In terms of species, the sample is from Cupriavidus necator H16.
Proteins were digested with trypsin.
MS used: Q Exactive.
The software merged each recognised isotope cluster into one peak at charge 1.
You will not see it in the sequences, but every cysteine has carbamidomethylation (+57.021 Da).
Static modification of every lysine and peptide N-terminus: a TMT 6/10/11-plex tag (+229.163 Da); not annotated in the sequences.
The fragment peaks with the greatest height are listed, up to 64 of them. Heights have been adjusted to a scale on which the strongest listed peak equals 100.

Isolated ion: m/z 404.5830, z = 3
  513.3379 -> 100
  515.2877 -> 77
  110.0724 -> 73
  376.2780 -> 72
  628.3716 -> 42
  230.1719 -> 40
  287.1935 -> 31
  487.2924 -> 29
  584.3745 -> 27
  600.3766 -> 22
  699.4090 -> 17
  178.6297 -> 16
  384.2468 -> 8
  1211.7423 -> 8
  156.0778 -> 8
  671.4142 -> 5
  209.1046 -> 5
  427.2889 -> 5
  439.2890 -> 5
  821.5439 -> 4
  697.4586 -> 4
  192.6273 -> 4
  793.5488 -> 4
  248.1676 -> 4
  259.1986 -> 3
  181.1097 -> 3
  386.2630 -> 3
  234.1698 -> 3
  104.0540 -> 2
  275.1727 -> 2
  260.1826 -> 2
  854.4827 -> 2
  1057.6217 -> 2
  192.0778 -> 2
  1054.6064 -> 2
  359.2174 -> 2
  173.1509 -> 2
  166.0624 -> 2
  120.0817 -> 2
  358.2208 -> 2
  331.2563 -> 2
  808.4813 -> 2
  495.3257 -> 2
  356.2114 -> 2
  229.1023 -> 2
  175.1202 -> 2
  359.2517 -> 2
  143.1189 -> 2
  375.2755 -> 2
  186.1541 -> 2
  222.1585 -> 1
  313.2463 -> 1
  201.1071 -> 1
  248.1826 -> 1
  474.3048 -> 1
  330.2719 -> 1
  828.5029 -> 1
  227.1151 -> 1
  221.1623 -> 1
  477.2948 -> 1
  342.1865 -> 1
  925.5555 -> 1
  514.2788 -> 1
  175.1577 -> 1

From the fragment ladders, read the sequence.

Precursor (3+) at m/z 404.5830: neutral mass 1210.727 Da.

The y ions, taken from the C-terminus, build up from water plus a proton (19.018):
y1 376.2780: +357.2602 = K(+229.16)
y2 513.3379: +137.0599 = H
y3 584.3745: +71.0366 = A
y4 697.4586: +113.0841 = L/I
y5 828.5029: +131.0443 = M
y6 925.5555: +97.0526 = P
Between the last y ion and the whole peptide (MH+): 286.18 = G with the terminal +229.16

Take a proton (1.007) as the start and read the b series from the N-terminus:
b1 287.1935: +286.1862 = G with the terminal +229.16
b2 384.2468: +97.0533 = P
b3 515.2877: +131.0409 = M
b4 628.3716: +113.0839 = L/I
b5 699.4090: +71.0374 = A
Step from the final b ion to the whole peptide (MH+ - H2O): 494.31 = a gap that fits H + K(+229.16) (order open)

GPMLAHK, calculated mass 1210.726 Da, is the peptide that was matched. The ladders do not distinguish L from I.

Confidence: confident
Fragment ions:
mz,ion
104.0540,imm M
110.0724,imm H
181.1097,int. AH-CO
201.1071,int. PM-CO
209.1046,int. AH
229.1023,int. PM
230.1719,cleaved tag
259.1986,a1
287.1935,b1
342.1865,int. PML
359.2517,y1-NH3
376.2780,y1
384.2468,b2
487.2924,a3
495.3257,y2-H2O
513.3379,y2
515.2877,b3
584.3745,y3
600.3766,a4
628.3716,b4
671.4142,a5
697.4586,y4
699.4090,b5
828.5029,y5
925.5555,y6
1211.7423,p